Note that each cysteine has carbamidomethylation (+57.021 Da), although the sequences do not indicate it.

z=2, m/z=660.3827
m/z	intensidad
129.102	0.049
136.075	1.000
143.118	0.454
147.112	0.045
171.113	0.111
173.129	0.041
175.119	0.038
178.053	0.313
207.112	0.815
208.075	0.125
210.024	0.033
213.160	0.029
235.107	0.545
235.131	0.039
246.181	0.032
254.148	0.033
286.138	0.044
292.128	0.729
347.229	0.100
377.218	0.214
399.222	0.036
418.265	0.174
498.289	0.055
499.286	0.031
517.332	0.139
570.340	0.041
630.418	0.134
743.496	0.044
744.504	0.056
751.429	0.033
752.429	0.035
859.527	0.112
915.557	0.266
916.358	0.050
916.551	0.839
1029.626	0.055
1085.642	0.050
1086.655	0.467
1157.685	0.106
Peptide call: YAGIGDIIVATVK
Conf.: almost certain
Alternatives: none found
Formula: C61H102N14O18
Theoretical neutral mass: 1318.7497 Da
Matched intensity: 64%
Bond coverage: 10 of 12
Protein match: Large ribosomal subunit protein uL14 (rplN, A0A9R0U635)
Position in protein: 32-44
Precursor neutral mass: 1318.751 Da
Residues whose order the peaks leave open: Y1-A2, G5-D6
Peak annotations: y1 147.112; y2 246.181; y3 347.229; y4 418.265; y5 517.332; y6 630.418; y7 743.496; y9 915.557; y11 1085.642; b2 235.107; b3 292.128; y1-H2O 129.102; y12-NH3++ 570.340; a2 207.112; internal GI-CO 143.118; internal GI 171.113; internal IV 213.160; internal IGD 286.138; internal IGDI 399.222; imm(Y) 136.075

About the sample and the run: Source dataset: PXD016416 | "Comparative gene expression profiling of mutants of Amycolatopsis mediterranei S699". Sample: Amycolatopsis mediterranei S699. Conditions of this sample: material: cells. Enzyme used for proteolysis: trypsin. Tandem mass spectra were obtained on Q Exactive.